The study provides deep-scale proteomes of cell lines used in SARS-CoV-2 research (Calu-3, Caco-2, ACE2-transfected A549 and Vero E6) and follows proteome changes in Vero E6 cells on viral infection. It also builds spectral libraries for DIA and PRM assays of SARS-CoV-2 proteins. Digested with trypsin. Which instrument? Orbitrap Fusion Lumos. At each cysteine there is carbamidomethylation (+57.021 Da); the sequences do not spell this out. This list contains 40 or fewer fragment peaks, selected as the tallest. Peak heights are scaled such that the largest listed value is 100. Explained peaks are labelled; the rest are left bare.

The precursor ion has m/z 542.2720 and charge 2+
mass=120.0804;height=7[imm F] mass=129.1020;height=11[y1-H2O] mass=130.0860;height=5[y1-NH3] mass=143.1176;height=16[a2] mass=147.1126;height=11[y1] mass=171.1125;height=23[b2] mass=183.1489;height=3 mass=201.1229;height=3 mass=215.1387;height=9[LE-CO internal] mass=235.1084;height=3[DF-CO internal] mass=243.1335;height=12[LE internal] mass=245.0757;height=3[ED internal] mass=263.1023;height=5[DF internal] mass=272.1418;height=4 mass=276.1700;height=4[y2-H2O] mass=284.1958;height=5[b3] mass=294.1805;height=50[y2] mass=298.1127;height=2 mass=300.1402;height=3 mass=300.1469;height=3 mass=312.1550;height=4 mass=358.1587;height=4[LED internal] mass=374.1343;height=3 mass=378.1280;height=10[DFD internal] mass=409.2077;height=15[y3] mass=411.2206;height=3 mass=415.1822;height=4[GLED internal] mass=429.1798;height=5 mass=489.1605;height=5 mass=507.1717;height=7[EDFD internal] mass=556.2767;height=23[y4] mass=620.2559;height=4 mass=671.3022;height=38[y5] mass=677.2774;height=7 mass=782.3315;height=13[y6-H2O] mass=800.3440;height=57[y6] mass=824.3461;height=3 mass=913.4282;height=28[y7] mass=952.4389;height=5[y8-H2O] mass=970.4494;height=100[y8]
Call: LGLEDFDFK
Confidence: 99%
PTMs: none
Molecular formula: C51H74N10O16
Neutral mass: 1082.529 Da